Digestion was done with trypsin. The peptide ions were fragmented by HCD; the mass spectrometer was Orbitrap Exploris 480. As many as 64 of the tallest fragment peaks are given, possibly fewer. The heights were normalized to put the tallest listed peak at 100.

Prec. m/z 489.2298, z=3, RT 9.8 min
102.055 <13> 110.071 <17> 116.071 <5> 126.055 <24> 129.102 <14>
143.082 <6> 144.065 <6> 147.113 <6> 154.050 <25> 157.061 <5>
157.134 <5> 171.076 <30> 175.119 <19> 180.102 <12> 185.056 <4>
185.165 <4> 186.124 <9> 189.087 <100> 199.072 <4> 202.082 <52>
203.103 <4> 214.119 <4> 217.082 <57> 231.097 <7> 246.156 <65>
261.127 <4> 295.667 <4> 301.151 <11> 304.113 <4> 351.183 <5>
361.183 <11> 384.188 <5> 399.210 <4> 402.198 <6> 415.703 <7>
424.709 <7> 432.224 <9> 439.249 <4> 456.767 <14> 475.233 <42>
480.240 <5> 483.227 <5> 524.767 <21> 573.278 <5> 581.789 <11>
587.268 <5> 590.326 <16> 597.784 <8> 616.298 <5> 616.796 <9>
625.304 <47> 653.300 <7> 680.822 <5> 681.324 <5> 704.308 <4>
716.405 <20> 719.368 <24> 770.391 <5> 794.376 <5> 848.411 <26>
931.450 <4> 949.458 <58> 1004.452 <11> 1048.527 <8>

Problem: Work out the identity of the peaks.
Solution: 175.119 (y1 +R), 246.156 (y2 +A), 361.183 (y3 +D), 590.326 (y5 +TK), 295.667 (y5²⁺), 719.368 (y6 +E), 848.411 (y7 +E), 424.709 (y7²⁺), 949.458 (y8 +T), 475.233 (y8²⁺), 1048.527 (y9 +V), 524.767 (y9²⁺), 581.789 (y10²⁺ +N), 625.304 (y11²⁺ +S), 217.082 (b2 +SE), 304.113 (b3 +S), 351.183 (y6-H2O²⁺), 415.703 (y7-H2O²⁺), 931.450 (y8-H2O), 573.278 (y10-NH3²⁺), 616.298 (y11-H2O²⁺), 616.796 (y11-NH3²⁺), 680.822 (y12-H2O²⁺), 199.072 (b2-H2O), 189.087 (a2), 483.227 (p-H2O³⁺), 186.124 (NV-CO internal), 202.082 (SN internal), 203.103 (TE-CO internal), 214.119 (NV internal), 231.097 (TE internal), 301.151 (SNV internal), 402.198 (SNVT internal), 102.055 (imm(E)), 681.324 (y12-H2O²⁺ 13C)

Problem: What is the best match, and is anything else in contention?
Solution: SESNVTEETKDAR (prob. 99%)